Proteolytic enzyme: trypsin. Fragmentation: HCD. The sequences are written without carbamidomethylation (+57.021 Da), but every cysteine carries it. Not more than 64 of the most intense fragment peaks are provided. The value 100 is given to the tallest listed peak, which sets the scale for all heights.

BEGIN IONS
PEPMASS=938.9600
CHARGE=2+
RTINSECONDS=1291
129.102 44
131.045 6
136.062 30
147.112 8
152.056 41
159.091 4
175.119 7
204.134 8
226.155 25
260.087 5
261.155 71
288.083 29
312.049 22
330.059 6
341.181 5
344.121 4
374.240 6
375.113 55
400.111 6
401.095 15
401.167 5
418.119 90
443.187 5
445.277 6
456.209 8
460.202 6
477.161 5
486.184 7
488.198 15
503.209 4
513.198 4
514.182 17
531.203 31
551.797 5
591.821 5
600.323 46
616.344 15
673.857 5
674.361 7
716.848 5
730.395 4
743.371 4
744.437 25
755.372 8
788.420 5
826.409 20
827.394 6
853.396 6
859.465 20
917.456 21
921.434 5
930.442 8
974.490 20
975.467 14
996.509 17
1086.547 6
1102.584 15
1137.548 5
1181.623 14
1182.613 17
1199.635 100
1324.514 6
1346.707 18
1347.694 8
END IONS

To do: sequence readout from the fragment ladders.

With m/z 938.9600 and charge 2+, the precursor has a neutral mass of 1875.905 Da.

Beginning at water plus a proton (19.018), read the y ions from the C-terminus:
y1 147.112: +128.094 = K
y2 204.134: +57.022 = G
y3 261.155: +57.021 = G
y4 374.240: +113.085 = L/I
y5 445.277: +71.037 = A
y7 616.344: +171.067 = maybe G + N; order not shown
y8 744.437: +128.093 = K
y9 859.465: +115.028 = D
y10 974.490: +115.025 = D
y11 1102.584: +128.094 = K
y12 1199.635: +97.051 = P
y13 1346.707: +147.072 = F
End of the y ladder to MH+: 530.21 = unidentified residues

b ions: N-terminus first, starting mass one proton (1.007):
b1 131.045: +130.038 = S with the terminal +43.01
b(n) 418.119: +287.074 = unidentified residues
b(n) 531.203: +113.084 = L/I

Sequence with mass gaps: [Carbamyl]-S<gap 287.074>LFPKDDK<gap 171.067>ALGGK. L = Leu or Ile.

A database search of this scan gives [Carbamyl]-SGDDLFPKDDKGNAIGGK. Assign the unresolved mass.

GDD weighs 287.075, for the gap of 287.074.
GN weighs 171.064, for the gap of 171.067.
The whole peptide comes to 1875.896 Da, against 1875.905 measured.

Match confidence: very high
What each peak is: 129.102 is y1-H2O | 131.045 is b1 | 147.112 is y1 | 204.134 is y2 | 226.155 is int(PK) | 261.155 is y3 | 288.083 is int(GDD) | 341.181 is int(PKD) | 374.240 is y4 | 400.111 is b4-H2O | 401.167 is int(GDDL) | 418.119 is b4 | 445.277 is y5 | 456.209 is int(PKDD) | 503.209 is a5 | 513.198 is b5-H2O | 531.203 is b5 | 551.797 is y11++ | 600.323 is y12++ | 616.344 is y7 | 673.857 is y13++ | 674.361 is y13++ isotope | 730.395 is y14++ | 744.437 is y8 | 859.465 is y9 | 930.442 is prec-NH3++ | 974.490 is y10 | 1102.584 is y11 | 1181.623 is y12-H2O | 1182.613 is y12-NH3 | 1199.635 is y12 | 1346.707 is y13